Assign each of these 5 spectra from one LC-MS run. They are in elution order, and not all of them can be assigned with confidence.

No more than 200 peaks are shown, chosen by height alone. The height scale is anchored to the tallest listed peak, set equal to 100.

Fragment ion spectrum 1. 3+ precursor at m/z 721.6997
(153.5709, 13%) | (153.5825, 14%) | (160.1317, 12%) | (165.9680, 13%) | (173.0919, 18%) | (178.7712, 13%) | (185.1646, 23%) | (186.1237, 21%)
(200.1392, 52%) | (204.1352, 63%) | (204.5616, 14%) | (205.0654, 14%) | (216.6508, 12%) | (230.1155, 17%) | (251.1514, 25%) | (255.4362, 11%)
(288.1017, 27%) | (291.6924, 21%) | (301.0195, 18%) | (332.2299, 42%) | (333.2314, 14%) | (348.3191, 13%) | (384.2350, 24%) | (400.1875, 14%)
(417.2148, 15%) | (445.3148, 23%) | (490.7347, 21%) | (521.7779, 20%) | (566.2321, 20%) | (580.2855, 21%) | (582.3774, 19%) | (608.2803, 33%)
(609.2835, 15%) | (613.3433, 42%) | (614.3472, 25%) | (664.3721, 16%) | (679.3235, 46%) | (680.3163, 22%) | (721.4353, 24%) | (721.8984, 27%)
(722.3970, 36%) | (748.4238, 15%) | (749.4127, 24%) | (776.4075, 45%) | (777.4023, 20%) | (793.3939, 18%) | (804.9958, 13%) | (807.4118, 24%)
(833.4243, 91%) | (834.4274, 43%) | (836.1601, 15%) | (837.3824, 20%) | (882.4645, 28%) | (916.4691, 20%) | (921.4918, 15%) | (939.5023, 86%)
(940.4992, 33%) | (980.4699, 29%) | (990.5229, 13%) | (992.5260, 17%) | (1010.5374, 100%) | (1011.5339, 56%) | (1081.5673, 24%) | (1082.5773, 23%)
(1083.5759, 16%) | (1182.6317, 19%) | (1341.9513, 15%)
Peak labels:
y2 +GK	204.14
y3 +K	332.23
y4 +L	445.31
y5 +H	582.38
y5++	291.69
y8 +GQD	882.46
y9 +G	939.50
y10 +A	1010.54
y11 +A	1081.57
y12 +T	1182.63
b3 +NLR	384.24
b5 +TQ	613.34
b6 +Y	776.41
b7 +G	833.42
b7++	417.21
b8 +M[Oxidation]	980.47
b8++	490.73
y2-H2O	186.12
y9-H2O	921.49
y10-H2O	992.53
b8-CH4SO	916.47
a2	200.14
int TA	173.09
int GM[Oxidation]	205.07
int TQ	230.12
int HL	251.15
y3 iso1	333.23
b5 iso1	614.35
b7 iso1	834.43
y9 iso1	940.50
y10 iso1	1011.53
y11 iso1	1082.58
y11 iso2	1083.58
Hits:
1. NLRTQYGM[Oxidation]TAAGGQDHLKGK isolated at M+1 (0.99)
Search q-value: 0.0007 | Protein match: Serine-glyoxylate transaminase (sgaA, A0A0K2GGS4) | Location: 312-331 | Species: Nitrospira moscoviensis

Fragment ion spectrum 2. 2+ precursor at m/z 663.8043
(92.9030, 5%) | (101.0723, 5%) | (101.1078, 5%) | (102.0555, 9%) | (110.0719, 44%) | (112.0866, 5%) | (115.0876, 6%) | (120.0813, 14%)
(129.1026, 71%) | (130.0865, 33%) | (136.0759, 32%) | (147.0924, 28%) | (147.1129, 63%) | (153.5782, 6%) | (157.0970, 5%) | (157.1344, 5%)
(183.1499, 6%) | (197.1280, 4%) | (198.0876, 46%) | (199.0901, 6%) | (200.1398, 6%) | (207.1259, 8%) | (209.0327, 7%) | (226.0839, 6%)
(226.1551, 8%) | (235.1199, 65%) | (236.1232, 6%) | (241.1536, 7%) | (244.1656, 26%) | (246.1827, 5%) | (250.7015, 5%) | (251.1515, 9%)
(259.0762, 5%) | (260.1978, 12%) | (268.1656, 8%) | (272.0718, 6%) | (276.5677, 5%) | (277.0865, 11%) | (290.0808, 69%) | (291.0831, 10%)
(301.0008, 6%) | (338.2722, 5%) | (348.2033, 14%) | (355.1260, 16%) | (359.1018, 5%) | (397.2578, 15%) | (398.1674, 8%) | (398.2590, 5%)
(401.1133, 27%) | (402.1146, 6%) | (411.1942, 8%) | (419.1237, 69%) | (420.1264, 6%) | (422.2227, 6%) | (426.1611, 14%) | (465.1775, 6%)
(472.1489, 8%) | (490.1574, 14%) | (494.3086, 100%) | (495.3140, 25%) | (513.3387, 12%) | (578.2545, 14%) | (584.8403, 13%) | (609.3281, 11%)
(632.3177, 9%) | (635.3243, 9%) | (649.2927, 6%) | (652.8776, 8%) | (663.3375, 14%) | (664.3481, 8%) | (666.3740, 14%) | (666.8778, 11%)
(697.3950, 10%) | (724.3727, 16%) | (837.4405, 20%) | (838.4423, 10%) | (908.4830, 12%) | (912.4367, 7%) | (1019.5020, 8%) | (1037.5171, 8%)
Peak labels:
y1 +K	147.11
y2 +I	260.20
y3 +H	397.26
y4 +P	494.31
y5 +D	609.33
y6 +D	724.37
y7 +L	837.44
y8 +A	908.48
y9 +E	1037.52
b3 +[Formyl]-GGM[Oxidation]	290.08
b4 +E	419.12
b5 +A	490.16
y1-H2O	129.10
y1-NH3	130.09
y9-H2O	1019.50
b3-CH4SO	226.08
b3-H2O	272.07
b4-CH4SO	355.13
b4-H2O	401.11
b5-CH4SO	426.16
b5-H2O	472.15
int PH-CO	207.13
int PH	235.12
int HI	251.15
int M[Oxidation]E-H2O	259.08
int M[Oxidation]E	277.09
int PHI	348.20
immonium K	101.11
immonium E	102.06
immonium H	110.07
int PH iso1	236.12
b3 iso1	291.08
y3 iso1	398.26
b4-H2O iso1	402.11
b4 iso1	420.13
y4 iso1	495.31
y7 iso1	838.44
Hits:
1. [Formyl]-GGM[Oxidation]EALDDPHIK (0.85)
Precursor mass error: +1.4 ppm | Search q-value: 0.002 | Protein match: ATP citrate lyase, alpha subunit (aclA, A0A0K2G940) | Location: 94-105 | Species: Nitrospira moscoviensis

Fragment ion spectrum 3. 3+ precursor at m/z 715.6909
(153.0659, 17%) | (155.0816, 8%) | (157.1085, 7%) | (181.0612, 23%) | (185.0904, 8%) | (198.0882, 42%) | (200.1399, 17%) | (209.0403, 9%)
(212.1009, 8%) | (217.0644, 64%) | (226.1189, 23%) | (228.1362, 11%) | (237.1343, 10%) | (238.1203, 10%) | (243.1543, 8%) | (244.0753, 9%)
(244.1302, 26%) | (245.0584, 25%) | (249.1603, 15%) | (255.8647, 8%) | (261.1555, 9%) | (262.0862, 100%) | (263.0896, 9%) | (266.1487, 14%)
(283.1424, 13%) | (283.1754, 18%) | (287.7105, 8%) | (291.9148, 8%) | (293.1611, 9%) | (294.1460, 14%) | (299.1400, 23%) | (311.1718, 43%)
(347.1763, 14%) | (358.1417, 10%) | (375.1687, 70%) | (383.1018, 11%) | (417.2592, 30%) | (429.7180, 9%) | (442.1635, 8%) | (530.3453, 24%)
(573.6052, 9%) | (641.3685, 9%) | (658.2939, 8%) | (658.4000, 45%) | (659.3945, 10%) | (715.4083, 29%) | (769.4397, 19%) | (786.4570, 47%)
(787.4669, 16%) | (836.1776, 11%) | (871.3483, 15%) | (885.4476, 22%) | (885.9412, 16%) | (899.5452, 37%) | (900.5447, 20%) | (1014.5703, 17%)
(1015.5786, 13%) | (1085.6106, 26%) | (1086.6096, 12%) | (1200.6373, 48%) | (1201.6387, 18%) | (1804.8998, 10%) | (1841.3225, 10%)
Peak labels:
y2 +NK	261.16
y3 +R	417.26
y4 +I	530.35
y5 +Q	658.40
y6 +Q	786.46
y7 +I	899.55
y8 +D	1014.57
y9 +A	1085.61
y10 +D	1200.64
y14++	885.45
b2 +M[Oxidation]N	262.09
b3 +I	375.17
y2-NH3	244.13
y5-NH3	641.37
y6-NH3	769.44
b2-CH4SO	198.09
b2-H2O	244.08
b2-NH3	245.06
b3-CH4SO	311.17
b3-NH3	358.14
a3	347.18
int NI-CO	200.14
int NI	228.14
int YYD	442.16
b2 iso1	263.09
y6 iso1	787.47
y14++ iso1	885.94
y7 iso1	900.54
y8 iso1	1015.58
y9 iso1	1086.61
y10 iso1	1201.64
Hits:
1. M[Oxidation]NIYYDKDADIQQIRNK isolated at M+1 (0.99)
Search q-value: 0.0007 | Protein match: Ketol-acid reductoisomerase (NADP(+)) (ilvC, A0A0K2G8M2) | Location: 1-17 | Species: Nitrospira moscoviensis

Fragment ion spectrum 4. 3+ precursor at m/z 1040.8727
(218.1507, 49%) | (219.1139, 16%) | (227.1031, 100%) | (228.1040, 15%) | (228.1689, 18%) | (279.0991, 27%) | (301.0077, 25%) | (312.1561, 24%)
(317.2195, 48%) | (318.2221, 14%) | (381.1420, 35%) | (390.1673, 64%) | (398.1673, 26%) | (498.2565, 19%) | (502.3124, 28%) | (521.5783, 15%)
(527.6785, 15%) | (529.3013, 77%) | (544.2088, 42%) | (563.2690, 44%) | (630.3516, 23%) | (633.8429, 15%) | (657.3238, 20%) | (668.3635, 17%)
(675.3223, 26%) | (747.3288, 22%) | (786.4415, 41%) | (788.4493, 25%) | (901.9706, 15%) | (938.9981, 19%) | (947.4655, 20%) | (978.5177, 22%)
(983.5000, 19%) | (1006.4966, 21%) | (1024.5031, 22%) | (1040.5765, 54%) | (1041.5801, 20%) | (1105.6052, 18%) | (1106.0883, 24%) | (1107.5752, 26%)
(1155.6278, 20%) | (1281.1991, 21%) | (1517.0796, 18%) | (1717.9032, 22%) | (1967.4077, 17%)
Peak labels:
y2 +AK	218.15
y3 +V	317.22
y5 +PD	529.30
y6 +T	630.35
y8 +GV	786.44
b4	398.17
b4-NH3	381.14
b5-NH3	544.21
int PDV	312.16
int PEY	390.17
y3 iso1	318.22
Hits:
1. GNPEYWVAVVKPGRILYEM[Oxidation]DGVTPDVAK isolated at M+1 (0.60)

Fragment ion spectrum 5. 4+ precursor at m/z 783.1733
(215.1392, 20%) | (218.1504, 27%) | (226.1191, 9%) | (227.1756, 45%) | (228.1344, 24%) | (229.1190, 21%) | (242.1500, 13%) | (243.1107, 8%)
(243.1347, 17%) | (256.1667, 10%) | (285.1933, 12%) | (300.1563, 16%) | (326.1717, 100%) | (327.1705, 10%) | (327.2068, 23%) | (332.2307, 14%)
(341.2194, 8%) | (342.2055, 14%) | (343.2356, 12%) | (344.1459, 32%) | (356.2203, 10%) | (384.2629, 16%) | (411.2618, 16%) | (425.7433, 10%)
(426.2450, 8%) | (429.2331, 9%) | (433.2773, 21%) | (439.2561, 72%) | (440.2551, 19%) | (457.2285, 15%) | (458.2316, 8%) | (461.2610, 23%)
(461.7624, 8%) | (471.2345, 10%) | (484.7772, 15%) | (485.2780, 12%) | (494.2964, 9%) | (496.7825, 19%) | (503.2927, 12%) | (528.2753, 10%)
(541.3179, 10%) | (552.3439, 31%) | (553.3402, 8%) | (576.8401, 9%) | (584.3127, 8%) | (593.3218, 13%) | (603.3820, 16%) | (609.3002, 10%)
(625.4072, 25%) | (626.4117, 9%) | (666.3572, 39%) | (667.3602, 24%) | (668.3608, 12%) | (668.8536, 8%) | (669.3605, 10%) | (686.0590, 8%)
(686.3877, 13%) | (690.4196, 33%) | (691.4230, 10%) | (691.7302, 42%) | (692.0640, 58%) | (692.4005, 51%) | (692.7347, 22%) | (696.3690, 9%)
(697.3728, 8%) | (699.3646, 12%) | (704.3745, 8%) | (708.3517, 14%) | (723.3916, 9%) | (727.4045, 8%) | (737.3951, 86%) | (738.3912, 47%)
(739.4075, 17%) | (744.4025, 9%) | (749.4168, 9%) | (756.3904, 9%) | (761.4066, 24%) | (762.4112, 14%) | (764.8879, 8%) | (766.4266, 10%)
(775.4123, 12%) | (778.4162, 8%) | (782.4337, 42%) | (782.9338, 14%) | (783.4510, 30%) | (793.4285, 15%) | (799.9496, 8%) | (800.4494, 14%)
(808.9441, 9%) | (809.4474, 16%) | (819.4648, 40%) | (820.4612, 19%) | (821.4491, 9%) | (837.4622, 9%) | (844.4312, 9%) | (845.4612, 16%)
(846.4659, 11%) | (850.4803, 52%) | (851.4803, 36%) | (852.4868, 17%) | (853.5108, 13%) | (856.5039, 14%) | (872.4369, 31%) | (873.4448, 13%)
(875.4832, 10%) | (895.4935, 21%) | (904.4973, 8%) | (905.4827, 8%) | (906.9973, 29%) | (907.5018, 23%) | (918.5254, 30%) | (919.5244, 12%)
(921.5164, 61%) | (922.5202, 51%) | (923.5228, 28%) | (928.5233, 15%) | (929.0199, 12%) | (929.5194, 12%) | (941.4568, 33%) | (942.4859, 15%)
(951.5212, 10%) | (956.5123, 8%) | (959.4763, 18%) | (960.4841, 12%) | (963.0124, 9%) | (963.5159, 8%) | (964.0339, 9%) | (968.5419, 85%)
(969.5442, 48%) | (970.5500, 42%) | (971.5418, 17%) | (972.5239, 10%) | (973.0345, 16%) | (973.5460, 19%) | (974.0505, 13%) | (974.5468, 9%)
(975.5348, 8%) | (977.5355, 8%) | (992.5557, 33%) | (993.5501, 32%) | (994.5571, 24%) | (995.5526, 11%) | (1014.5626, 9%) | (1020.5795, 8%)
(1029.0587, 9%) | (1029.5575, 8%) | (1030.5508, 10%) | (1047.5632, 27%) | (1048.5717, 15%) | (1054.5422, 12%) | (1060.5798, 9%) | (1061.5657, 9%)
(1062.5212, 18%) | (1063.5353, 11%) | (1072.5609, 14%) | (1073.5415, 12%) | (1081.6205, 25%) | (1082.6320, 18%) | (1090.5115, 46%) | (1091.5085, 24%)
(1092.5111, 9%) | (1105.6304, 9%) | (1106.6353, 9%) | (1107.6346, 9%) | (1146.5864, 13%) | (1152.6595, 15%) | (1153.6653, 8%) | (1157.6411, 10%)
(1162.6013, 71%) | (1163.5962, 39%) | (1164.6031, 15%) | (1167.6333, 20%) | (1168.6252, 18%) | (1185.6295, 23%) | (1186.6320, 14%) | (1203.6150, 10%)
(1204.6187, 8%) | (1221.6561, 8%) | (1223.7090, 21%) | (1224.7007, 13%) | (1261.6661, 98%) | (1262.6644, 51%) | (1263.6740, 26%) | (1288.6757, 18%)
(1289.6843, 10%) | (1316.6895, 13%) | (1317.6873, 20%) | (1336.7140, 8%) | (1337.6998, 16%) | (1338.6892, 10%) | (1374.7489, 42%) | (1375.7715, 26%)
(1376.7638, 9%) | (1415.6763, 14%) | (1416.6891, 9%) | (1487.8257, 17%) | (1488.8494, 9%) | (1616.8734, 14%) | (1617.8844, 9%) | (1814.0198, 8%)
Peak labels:
y3 +GKK	332.23
y4 +T	433.28
y6 +GL	603.38
y7 +S	690.42
y8 +E	819.46
y9 +V	918.53
y10 +E	1047.56
y11 +D	1162.60
y12 +V	1261.67
y13 +I	1374.75
y14 +L	1487.83
y15 +E	1616.87
y15++	808.94
y17++ +PV	907.00
y18++ +M	972.52
b2 +II	227.18
b4 +GG	341.22
b8	856.50
b12	1185.63
b12++	593.32
b13 +M	1316.69
y10-NH3	1030.55
y25-NH3++	1337.70
b12-H2O	1167.63
b12-H2O++	584.31
b19-NH3++	975.53
a12	1157.64
a13	1288.68
parent-H2O++++	778.42
int IGG	228.13
int GGQ	243.11
int PVE	326.17
int VEL	342.21
int VDE	344.15
int ELI	356.22
int PVEL	439.26
int IVDE	457.23
int PVELI	552.34
int PVEL iso1	440.26
int IVDE iso1	458.23
y7 iso1	691.42
y15++ iso1	809.45
y8 iso1	820.46
y17++ iso1	907.50
y9 iso1	919.52
y10 iso1	1048.57
y11 iso1	1163.60
y11 iso2	1164.60
b12 iso1	1186.63
y12 iso1	1262.66
y12 iso2	1263.67
a13 iso1	1289.68
b13 iso1	1317.69
y15 iso1	1617.88
Hits:
1. IIGGPRVYGGQSMPVELIVDEVESGLTGKK isolated at M+1 (0.99)
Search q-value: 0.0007 | Protein match: Pyruvate:ferredoxin oxidoreductase alpha subunit (forA, A0A0K2G835) | Location: 389-418 | Species: Nitrospira moscoviensis

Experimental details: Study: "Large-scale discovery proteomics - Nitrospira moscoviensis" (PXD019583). Organism: Nitrospira moscoviensis. Conditions of this sample: strain: M-1; genome: NZ_CP011801.1; material: cells; medium: NOB mineral salts medium with nitrite; setting: membrane bioreactor, steady state; extract: membrane protein fraction (DDM solubilised). Protease for the digest: trypsin. The mass spectrometer used for acquisition was Q Exactive.